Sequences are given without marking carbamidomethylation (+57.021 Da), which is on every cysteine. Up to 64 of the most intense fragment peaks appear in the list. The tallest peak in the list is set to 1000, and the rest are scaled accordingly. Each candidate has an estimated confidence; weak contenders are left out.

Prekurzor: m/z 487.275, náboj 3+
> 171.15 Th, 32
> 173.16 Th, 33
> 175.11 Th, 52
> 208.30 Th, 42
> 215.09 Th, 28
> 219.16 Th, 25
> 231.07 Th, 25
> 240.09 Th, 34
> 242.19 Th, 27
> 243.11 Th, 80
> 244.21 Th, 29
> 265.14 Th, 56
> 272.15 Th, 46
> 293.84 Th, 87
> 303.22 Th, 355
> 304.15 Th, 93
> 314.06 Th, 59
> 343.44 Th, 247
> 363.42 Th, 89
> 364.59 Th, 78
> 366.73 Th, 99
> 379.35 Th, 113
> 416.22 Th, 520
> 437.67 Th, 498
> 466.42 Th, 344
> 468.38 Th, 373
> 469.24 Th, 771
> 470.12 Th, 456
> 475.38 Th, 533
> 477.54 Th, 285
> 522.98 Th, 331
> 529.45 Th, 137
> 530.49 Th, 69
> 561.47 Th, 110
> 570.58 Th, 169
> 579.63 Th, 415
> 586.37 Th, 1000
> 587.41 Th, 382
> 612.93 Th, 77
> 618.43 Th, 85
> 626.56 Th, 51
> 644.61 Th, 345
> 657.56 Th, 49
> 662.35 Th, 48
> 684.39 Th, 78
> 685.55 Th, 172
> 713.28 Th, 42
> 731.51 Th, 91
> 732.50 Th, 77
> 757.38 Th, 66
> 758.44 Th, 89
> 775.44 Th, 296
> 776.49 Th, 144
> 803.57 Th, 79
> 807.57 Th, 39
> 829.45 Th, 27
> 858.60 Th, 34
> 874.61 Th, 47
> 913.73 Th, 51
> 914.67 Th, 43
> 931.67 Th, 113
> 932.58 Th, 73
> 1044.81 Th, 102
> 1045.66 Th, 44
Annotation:
175.11	y1
303.22	y2
416.22	y3
529.45	y4
586.37	y5
293.84	y5^2
685.55	y6
343.44	y6^2
644.61	y12^2
173.16	b2
561.47	b6
662.35	b7
775.44	b8
874.61	b9
437.67	b9^2
931.67	b10
466.42	b10^2
1044.81	b11
522.98	b11^2
579.63	b12^2
242.19	b3-18
379.35	b8-18^2
570.58	b12-18^2
587.41	y5 13C
776.49	b8 13C
932.58	b10 13C
1045.66	b11 13C
Possible peptides: {"ATSEATTLVGLLQR": 0.99}
Elemental formula: C62H110N18O22
Calculated monoisotopic mass: 1458.8042 Da
Intensity explained: 59%
Bonds covered: 9 of 13
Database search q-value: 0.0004

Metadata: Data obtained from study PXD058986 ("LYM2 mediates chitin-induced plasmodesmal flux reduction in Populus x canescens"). Source organism: Populus tremula x Populus alba. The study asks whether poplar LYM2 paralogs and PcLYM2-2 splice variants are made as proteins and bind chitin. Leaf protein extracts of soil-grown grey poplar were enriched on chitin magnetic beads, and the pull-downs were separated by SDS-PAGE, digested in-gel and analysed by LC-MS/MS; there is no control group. The sample: strain: INRA 717-1B4; material: leaf; extract: chitin bead affinity pull-down, SDS-PAGE gel slice in-gel tryptic digest. The proteins were cleaved with trypsin. Instrument used: LTQ Orbitrap Velos. Fragments were measured at unit resolution, so match them within 0.5 m/z.